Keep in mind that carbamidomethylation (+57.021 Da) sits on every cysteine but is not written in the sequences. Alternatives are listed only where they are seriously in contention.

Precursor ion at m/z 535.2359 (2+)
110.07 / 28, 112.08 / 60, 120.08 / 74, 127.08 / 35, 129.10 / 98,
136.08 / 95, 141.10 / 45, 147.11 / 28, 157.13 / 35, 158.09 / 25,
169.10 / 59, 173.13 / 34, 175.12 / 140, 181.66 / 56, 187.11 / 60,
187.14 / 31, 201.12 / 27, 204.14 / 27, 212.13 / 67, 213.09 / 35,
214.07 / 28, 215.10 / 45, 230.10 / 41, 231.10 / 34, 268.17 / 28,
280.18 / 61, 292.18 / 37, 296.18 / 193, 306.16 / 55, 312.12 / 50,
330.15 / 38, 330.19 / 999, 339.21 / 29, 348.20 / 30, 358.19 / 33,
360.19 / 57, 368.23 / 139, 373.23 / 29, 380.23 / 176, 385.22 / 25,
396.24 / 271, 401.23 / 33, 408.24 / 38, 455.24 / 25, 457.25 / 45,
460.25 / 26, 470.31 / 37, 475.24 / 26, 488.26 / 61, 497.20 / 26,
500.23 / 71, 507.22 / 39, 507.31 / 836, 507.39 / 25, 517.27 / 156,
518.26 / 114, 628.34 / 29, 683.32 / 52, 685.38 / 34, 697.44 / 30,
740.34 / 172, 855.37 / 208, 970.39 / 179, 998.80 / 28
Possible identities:
1. VDDGFTEMR - 0.99
Chemical formula: C44H68N12O17S
Share of listed intensity explained: 18%
Backbone bonds with an ion: 6 of 8
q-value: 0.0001
Species: Mycobacterium tuberculosis
Observed mass: 1068.457 Da
Order not fixed by the main ion series: F5-E7
Identified fragments: 175.12 [y1]; 306.16 [y2]; 683.32 [y5]; 740.34 [y6]; 855.37 [y7]; 970.39 [y8]; 215.10 [b2]; 158.09 [y1-NH3]; 312.12 [b3-H2O]; 187.11 [a2]; 120.08 [imm F]

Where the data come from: Derived from Mycobacterium tuberculosis H37Rv. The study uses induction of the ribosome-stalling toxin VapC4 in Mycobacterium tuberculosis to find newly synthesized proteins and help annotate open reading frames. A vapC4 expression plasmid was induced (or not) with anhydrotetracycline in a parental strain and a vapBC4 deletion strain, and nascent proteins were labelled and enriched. Digestion protease: trypsin. Mass spectrometer: Orbitrap Eclipse.